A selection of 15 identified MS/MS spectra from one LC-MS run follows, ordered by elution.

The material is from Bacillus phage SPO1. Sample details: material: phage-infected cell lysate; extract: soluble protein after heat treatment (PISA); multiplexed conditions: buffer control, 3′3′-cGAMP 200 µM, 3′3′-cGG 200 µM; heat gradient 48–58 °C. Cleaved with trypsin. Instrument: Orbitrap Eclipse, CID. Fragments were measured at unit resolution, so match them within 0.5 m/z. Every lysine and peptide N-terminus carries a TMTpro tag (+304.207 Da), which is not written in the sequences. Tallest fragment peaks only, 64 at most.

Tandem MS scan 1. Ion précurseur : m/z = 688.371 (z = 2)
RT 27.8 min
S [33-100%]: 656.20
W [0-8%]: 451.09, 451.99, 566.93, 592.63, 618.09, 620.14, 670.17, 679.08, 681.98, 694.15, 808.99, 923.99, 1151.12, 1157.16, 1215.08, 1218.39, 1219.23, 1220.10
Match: M(ox)DDGSVK
Confidence: 90%
Formula: C45[13C]14H100N10[15N]4O20S | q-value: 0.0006 | Observed mass: 1374.727 Da | Order not shown by the fragments: M1-V6
Assigned peaks: y1 451.09 | prec-H2O^2+ 679.08 | b5-NH3 808.99

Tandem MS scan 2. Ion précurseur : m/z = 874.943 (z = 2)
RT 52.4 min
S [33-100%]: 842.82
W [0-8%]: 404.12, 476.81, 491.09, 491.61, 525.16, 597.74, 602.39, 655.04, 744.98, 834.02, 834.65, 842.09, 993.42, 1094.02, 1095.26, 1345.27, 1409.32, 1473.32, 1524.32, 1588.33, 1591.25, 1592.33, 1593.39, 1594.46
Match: VNM(ox)TGTAVYSETR
Confidence: 90%
Formula: C67[13C]7H122N18[15N]2O26S | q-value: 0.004 | Observed mass: 1747.871 Da | Order not shown by the fragments: N2-V8, Y9-R13
Assigned peaks: y12 1345.27 | b1 404.12 | y5 655.04

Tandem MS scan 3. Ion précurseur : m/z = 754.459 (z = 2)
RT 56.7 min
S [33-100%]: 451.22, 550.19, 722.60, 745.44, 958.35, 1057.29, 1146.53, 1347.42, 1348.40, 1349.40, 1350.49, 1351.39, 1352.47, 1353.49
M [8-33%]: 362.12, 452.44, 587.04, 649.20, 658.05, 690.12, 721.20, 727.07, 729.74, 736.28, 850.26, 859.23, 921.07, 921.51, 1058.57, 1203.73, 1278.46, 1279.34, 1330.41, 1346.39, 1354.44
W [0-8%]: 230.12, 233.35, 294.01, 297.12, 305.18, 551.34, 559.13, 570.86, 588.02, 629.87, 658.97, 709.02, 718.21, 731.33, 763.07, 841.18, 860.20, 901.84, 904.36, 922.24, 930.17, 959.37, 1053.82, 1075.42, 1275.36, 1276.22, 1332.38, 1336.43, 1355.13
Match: GPQASNVVK
Confidence: 99%
Formula: C54[13C]14H116N14[15N]4O19 | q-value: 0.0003 | Observed mass: 1506.903 Da | Order not shown by the fragments: P2-Q3, S5-N6
Assigned peaks: b8 1057.29 | y1 451.22 | prec-H2O^2+ 745.44 | b7 958.35 | y2 550.19 | y8 1146.53 | y5 850.26 | b4 658.05 | b6 859.23 | y3 649.20 | b3 587.04 | b1 362.12 | y6 921.07 | b5-H2O 727.07 | b6 13C 860.20 | a3 559.13 | b3 13C 588.02 | b7 13C 959.37 | y2 13C 551.34 | b4 13C 658.97 | b6-H2O 841.18 | y6-NH3 904.36

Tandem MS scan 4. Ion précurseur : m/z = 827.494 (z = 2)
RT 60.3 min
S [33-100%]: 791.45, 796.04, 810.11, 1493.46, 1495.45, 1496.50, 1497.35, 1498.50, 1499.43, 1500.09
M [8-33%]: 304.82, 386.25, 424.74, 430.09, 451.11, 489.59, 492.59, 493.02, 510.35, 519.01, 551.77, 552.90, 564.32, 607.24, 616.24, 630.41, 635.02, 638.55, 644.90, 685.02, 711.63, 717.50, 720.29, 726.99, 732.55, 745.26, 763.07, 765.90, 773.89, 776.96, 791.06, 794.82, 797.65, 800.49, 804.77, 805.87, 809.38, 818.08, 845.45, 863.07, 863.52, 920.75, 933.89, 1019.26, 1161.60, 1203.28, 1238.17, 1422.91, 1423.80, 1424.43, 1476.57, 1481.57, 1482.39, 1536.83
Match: GGSEVEALRK
Confidence: 90%
Formula: C59[13C]14H126N16[15N]4O22 | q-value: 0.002 | Observed mass: 1652.973 Da | Order not shown by the fragments: G1-E4, V5-E6
Assigned peaks: y4 791.45 | y6 or a8 1019.26 | prec-H2O^2+ 818.08 | y6^2+ 510.35 | b9 1203.28 | y1 451.11 | y2 607.24 | b6 863.07 | y3 720.29 | b4 635.02

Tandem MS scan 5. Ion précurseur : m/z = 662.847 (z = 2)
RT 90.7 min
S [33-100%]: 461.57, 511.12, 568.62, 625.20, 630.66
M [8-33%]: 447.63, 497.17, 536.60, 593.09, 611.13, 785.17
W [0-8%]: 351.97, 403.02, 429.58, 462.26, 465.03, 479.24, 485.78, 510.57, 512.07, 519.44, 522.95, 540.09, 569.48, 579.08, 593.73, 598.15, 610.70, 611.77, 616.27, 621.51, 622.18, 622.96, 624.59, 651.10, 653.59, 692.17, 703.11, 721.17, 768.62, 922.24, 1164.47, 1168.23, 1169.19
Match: AM(ox)VYHVDLG
Confidence: 99%
Formula: C53[13C]7H94N12[15N]2O17S | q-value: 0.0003 | Protein: Putative gene 45 protein (45, O48399) | Protein's organism: Bacillus phage | Observed mass: 1323.679 Da | Order not shown by the fragments: A1-M2
Assigned peaks: b7^2+ 568.62 | b8^2+ 625.20 | b5^2+ 461.57 | b6^2+ 511.12 | b4 785.17 | y5 540.09 | b3 622.18 | prec-H2O^2+ 653.59 | b5 922.24 | b2 522.95

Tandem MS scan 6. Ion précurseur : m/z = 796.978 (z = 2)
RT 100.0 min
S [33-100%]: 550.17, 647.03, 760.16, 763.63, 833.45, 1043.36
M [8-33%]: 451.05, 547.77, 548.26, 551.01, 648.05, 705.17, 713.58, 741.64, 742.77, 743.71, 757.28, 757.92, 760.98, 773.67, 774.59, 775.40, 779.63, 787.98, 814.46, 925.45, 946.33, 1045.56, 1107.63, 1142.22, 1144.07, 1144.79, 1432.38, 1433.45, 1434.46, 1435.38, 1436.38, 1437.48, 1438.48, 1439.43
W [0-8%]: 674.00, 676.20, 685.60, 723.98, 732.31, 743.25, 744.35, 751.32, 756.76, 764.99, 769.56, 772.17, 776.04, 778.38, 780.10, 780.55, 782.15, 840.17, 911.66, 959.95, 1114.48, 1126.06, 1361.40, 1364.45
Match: NEVLPADVK
Confidence: 95%
Formula: C59[13C]14H123N13[15N]4O21 | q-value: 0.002 | Observed mass: 1591.941 Da | Order not shown by the fragments: N1-E2, P5-D7
Assigned peaks: y5 833.45 | b4 760.16 | b7 1043.36 | y2 550.17 | b3 647.03 | prec-H2O^2+ 787.98 | y1 451.05 | y6 946.33 | y7 1045.56 | b4 13C 760.98 | y2 13C 551.01 | b2 548.26 | b3 13C 648.05 | a4 732.31 | a8 1114.48 | b4-NH3 743.25 | b5-NH3 840.17

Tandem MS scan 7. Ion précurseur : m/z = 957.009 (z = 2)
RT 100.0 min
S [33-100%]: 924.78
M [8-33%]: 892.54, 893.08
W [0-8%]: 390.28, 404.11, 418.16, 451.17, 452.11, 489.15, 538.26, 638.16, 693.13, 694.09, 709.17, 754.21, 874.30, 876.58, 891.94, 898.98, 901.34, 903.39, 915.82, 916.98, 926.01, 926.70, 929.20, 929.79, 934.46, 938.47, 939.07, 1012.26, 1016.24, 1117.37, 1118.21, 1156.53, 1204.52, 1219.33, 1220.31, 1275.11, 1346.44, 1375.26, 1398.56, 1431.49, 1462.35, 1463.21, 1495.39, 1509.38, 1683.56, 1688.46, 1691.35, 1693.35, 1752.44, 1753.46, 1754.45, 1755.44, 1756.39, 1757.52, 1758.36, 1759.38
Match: VYAASTDFSESK
Confidence: 90%
Formula: C73[13C]14H135N15[15N]4O28 | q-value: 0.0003 | Observed mass: 1912.003 Da | Order not shown by the fragments: Y2-A3, S5-D7, F8-S11
Assigned peaks: y1 451.17 | y11 1509.38 | y8 1204.52 | y5 901.34 | b11 1462.35 | b3 638.16 | b7 1012.26 | b4 709.17 | y1 13C 452.11 | b11 13C 1463.21

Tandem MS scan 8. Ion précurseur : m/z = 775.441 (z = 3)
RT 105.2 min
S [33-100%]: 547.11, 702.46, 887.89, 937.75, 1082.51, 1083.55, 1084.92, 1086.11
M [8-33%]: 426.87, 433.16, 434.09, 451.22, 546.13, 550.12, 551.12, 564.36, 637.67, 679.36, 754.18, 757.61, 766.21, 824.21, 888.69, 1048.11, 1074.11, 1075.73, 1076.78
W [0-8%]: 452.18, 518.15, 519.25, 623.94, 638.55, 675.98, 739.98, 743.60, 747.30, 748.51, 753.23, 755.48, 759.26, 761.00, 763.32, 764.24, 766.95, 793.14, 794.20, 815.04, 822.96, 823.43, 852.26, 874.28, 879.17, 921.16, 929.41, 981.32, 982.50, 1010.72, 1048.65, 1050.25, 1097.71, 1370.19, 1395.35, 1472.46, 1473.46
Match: KDQFFEQNEVK
Confidence: 99%
Formula: C87[13C]21H169N19[15N]6O30 | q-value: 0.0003 | Observed mass: 2323.301 Da | Order not shown by the fragments: K1-D2, Q3-F4
Assigned peaks: b9^2+ 887.89 | b6^2+ 702.46 | b10^2+ 937.75 | b2^2+ 426.87 | y1 451.22 | y2 550.12 | b4^2+ 564.36 | y1-H2O 433.16 | b5^2+ 637.67 | y3 679.36 | b7-H2O^2+ 757.61 | y2 13C 551.12 | b7^2+ 766.21 | b8^2+ 823.43 | y1 13C 452.18

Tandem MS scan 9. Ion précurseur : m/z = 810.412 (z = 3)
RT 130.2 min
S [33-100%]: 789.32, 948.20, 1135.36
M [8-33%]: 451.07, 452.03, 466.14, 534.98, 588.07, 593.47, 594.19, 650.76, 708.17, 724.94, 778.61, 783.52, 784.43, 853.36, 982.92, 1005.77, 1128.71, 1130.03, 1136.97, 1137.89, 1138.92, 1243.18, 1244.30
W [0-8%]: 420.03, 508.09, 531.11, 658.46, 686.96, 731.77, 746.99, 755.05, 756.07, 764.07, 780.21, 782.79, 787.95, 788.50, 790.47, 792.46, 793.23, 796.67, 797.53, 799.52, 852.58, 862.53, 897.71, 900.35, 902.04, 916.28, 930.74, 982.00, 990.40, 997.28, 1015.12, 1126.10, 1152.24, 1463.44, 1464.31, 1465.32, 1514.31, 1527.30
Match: DDLVRPADLYLEGSDQYR
Confidence: 98%
Formula: C100[13C]7H166N26[15N]2O36 | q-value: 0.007 | Observed mass: 2428.214 Da | Order not shown by the fragments: L3-V4, P6-D8, L11-E12, G13-D15, Q16-R18
Assigned peaks: y16^2+ 948.20 | b8^2+ 593.47 | b5^2+ 452.03 | y9 1130.03 | y17^2+ 1005.77 | y10 1243.18 | b2 534.98 | y3 466.14 | y6 724.94 | b12^2+ 853.36 | b10^2+ 731.77 | b4 746.99 | b1 420.03

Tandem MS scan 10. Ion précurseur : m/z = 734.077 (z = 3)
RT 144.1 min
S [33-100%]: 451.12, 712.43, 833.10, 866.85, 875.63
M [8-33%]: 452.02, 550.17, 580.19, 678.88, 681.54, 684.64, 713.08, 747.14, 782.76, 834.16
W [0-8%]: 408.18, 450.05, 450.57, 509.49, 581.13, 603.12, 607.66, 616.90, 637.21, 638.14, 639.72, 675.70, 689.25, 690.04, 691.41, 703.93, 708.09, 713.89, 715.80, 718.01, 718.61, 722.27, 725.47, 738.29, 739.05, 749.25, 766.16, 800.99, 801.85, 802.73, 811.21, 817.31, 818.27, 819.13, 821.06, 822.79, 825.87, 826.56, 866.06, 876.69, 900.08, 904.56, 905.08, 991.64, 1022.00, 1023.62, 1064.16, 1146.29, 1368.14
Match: DVAVEQAQSFIQEK
Confidence: 90%
Formula: C85[13C]14H160N20[15N]4O31 | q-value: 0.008 | Protein: Gp34.46 (34.46, B6V300) | Protein's organism: Bacillus phage | Observed mass: 2199.209 Da | Order not shown by the fragments: D1-S9, F10-I11
Assigned peaks: b13-H2O^2+ 866.85 | y1 451.12 | b13^2+ 875.63 | b10-H2O^2+ 681.54 | y1 13C 452.02 | b11^2+ 747.14 | y2 580.19 | b9^2+ 616.90 | y2 13C 581.13

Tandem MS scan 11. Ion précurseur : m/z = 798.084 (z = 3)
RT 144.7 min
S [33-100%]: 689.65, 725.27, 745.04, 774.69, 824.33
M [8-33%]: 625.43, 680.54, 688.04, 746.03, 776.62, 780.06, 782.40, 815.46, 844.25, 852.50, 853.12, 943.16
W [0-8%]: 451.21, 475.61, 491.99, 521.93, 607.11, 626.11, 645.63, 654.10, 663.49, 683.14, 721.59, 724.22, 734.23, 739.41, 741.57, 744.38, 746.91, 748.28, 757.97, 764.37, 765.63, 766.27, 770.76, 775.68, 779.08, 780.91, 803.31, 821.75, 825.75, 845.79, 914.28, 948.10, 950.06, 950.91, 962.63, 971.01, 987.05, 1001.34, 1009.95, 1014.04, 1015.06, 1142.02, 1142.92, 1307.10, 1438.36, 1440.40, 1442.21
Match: NTAVLFGDGAGAAVVGPVSDDR
Confidence: 99%
Formula: C97[13C]7H167N27[15N]2O35 | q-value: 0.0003 | Observed mass: 2391.230 Da | Order not shown by the fragments: N1-L5, G7-G9, A10-G11, P17-V18, S19-R22
Assigned peaks: b15^2+ 824.33 | b14^2+ 774.69 | y7 745.04 | b12^2+ 689.65 | b13^2+ 725.27 | y8 844.25 | y6 688.04 | y7 13C 746.03 | b16^2+ 852.50 | b15-H2O^2+ 815.46 | y9 943.16 | b12-H2O^2+ 680.54 | b18^2+ 950.91 | b11^2+ 654.10 | b5 803.31 | y16^2+ 721.59 | y13^2+ 607.11

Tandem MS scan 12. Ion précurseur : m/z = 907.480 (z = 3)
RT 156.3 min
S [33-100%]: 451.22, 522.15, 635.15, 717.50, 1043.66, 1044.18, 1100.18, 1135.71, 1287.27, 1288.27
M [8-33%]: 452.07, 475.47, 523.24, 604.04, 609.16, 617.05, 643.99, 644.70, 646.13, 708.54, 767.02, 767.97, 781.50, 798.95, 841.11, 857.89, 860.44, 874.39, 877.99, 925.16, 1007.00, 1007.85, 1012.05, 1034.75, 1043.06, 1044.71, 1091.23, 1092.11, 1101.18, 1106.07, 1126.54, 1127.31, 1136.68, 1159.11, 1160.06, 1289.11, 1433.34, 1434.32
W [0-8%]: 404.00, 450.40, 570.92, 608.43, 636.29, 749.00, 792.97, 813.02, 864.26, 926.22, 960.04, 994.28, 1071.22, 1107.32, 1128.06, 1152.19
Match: VAEYGTSFGAPTEVENELAK
Confidence: 98%
Formula: C109[13C]14H192N24[15N]4O40 | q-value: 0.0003 | Observed mass: 2719.418 Da | Order not shown by the fragments: A2-E3, G5-T6, P11-E17
Assigned peaks: b19^2+ 1135.71 | y1 451.22 | b18^2+ 1100.18 | y2 522.15 | y10^2+ 717.50 | b10 1287.27 | b17^2+ 1043.66 | y3 635.15 | y10 1433.34 | y2 13C 523.24 | y10 13C 1434.32 | b4 767.02 | b8 or y19^2+ 1159.11 | y12^2+ 781.50 | y1 13C 452.07 | b10^2+ 643.99 | b3 604.04 | y3-H2O 617.05 | b4 13C 767.97 | b7 1012.05 | b6 925.16 | y3 13C 636.29 | b9^2+ 608.43 | b4-H2O 749.00 | b1 404.00 | b7-H2O 994.28

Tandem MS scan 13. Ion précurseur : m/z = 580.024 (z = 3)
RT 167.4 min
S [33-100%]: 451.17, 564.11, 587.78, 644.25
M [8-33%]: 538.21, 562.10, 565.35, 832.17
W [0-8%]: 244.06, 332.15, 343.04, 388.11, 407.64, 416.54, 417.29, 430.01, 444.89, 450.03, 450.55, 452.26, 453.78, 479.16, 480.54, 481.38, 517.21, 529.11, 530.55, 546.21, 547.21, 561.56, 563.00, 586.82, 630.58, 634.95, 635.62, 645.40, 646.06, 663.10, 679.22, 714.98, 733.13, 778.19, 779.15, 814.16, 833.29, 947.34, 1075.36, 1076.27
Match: LVESVQDVLK
Confidence: 99%
Formula: C66[13C]14H138N14[15N]4O23 | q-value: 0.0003 | Observed mass: 1737.050 Da | Order not shown by the fragments: L1-V2
Assigned peaks: b9^2+ 644.25 | b8^2+ 587.78 | y1 451.17 | y2 564.11 | b7^2+ 538.21 | b5 832.17 | b5-H2O^2+ 407.64 | b5^2+ 416.54 | y1 13C 452.26 | y5^2+ 453.78 | b3 646.06 | b4 733.13 | b5 13C 833.29 | b7 1075.36 | b6^2+ 480.54 | y4 778.19 | b2 517.21 | y3 663.10 | b7 13C 1076.27 | y4 13C 779.15

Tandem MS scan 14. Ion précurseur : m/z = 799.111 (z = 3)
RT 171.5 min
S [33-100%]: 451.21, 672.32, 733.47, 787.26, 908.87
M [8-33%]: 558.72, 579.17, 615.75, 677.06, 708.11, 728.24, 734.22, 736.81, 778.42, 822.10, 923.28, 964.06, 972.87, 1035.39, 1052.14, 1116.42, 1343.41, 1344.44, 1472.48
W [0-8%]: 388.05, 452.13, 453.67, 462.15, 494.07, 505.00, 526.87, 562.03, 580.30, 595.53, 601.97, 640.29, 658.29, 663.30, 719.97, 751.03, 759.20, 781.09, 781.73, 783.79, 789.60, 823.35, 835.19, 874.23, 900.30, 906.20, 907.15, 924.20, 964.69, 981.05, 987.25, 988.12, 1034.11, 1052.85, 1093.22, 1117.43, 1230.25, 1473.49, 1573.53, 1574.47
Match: LVELDLENIETNEQK
Confidence: 99%
Formula: C92[13C]14H177N21[15N]4O36 | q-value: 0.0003 | Protein: Gp34.64 (34.64, B6V310) | Protein's organism: Bacillus phage | Observed mass: 2394.311 Da | Order not shown by the fragments: L1-L4
Assigned peaks: b9^2+ 672.32 | b13^2+ 908.87 | y1 451.21 | b11^2+ 787.26 | y2 579.17 | b10^2+ 736.81 | b7^2+ 558.72 | b14^2+ 972.87 | y6-NH3 1035.39 | y6 1052.14 | y5 923.28 | b10-H2O^2+ or b10-NH3^2+ 728.24 | b8^2+ 615.75 | y3 708.11 | b7 1116.42 | y4 822.10 | b14-H2O^2+ 964.06 | b9 13C 1344.44 | b9 1343.41 | b10 1472.48 | b11-H2O^2+ 778.42 | b5 874.23 | b12-H2O^2+ 835.19 | b10 13C 1473.49 | b8 1230.25 | y5-NH3 906.20 | y5 13C 924.20 | y2-NH3 562.03 | y2 13C 580.30 | b9-H2O^2+ 663.30 | b6 987.25 | y1 13C 452.13 | b7 13C 1117.43 | b4 759.20 | y5^2+ 462.15 | y8^2+ 640.29 | b6 13C 988.12 | y5-NH3 13C 907.15 | b11 1573.53 | b11 13C 1574.47

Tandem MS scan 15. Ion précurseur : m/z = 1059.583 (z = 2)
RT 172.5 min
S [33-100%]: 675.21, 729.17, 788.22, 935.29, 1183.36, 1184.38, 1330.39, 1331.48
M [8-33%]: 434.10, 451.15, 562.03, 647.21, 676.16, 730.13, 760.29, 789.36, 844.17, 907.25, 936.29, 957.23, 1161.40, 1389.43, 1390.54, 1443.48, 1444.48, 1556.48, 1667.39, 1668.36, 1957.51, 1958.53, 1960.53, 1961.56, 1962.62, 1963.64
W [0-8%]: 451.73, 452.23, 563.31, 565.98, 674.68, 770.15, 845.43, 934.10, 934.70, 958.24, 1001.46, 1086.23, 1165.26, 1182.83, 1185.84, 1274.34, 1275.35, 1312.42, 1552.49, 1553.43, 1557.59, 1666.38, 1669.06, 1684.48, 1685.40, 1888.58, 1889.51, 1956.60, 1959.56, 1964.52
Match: EQLIFPEIDYDK
Confidence: 99%
Formula: C86[13C]14H154N16[15N]4O29 | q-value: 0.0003 | Observed mass: 2117.151 Da | Order not shown by the fragments: none
Assigned peaks: y7 1183.36 | b5 935.29 | b4 788.22 | y8 1330.39 | b3 675.21 | y8 13C 1331.48 | y7 13C 1184.38 | y3 729.17 | y1 451.15 | b9 1389.43 | b5 13C 936.29 | y9 1443.48 | b2 562.03 | y4 844.17 | b1 434.10 | y9 13C 1444.48 | b4 13C 789.36 | a5 907.25 | y5 957.23 | b3 13C 676.16 | y10 1556.48 | b7 1161.40 | a3 647.21 | a4 760.29 | y3 13C 730.13 | b9 13C 1390.54 | b8 1274.34 | y10 13C 1557.59 | b8 13C 1275.35 | y5 13C 958.24 | y8-H2O 1312.42 | y2 565.98 | b10 1552.49 | y6 1086.23 | b10 13C 1553.43 | y7-H2O 1165.26